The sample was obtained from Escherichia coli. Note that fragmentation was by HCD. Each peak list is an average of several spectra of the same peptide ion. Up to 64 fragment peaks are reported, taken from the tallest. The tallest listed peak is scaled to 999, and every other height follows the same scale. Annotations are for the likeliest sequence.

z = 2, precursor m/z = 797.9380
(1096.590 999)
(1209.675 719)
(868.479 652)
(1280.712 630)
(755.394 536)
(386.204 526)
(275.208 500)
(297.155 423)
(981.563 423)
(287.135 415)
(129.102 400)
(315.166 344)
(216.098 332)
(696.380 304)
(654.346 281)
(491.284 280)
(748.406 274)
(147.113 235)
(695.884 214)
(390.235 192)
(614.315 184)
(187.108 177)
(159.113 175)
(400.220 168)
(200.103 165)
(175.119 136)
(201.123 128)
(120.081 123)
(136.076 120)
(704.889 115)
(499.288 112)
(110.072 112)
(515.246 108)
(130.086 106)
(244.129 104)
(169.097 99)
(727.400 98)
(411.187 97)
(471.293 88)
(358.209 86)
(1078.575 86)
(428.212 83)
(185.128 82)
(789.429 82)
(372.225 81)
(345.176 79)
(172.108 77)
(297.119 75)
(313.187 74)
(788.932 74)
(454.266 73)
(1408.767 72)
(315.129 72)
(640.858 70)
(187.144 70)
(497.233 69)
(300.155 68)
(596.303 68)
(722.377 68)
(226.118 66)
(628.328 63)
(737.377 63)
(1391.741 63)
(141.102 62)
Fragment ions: 129.102 = y1-H2O | 130.086 = y1-NH3 | 136.076 = imm Y | 147.113 = y1 | 159.113 = a2 | 169.097 = b2-H2O | 172.108 = int. QA-CO | 185.128 = int. AL | 187.108 = b2 | 200.103 = int. QA | 216.098 = int. SQ | 244.129 = int. N(deam)K | 275.208 = y2 | 287.135 = int. SQA | 297.155 = b3-H2O | 300.155 = int. ALD | 313.187 = int. QAL | 315.166 = b3 | 345.176 = int. TN(deam)K | 358.209 = a4 | 372.225 = y3-H2O | 386.204 = b4 | 390.235 = y3 | 400.220 = int. SQAL | 428.212 = int. QALD | 471.293 = a5 | 491.284 = y4 | 499.288 = b5 | 596.303 = b6-H2O | 614.315 = b6 | 640.858 = y11++ | 654.346 = y5 | 695.884 = y12-H2O++ | 696.380 = y12-NH3++ | 704.889 = y12++ | 727.400 = b7 | 737.377 = y6-H2O | 748.406 = y13++ | 755.394 = y6 | 788.932 = precursor-H2O++ | 789.429 = precursor-NH3++ | 868.479 = y7 | 981.563 = y8 | 1078.575 = y9-H2O | 1096.590 = y9 | 1209.675 = y10 | 1280.712 = y11 | 1391.741 = y12-NH3 | 1408.767 = y12
Putative peptide: VSQALDILTYTN(deam)KK (firm, 99%)
Formula: C71H119N17O24 | Calculated monoisotopic mass: 1593.8614 Da | Matched intensity: 90% | Backbone bonds with an ion: 13 of 13 | Protein's organism: Escherichia coli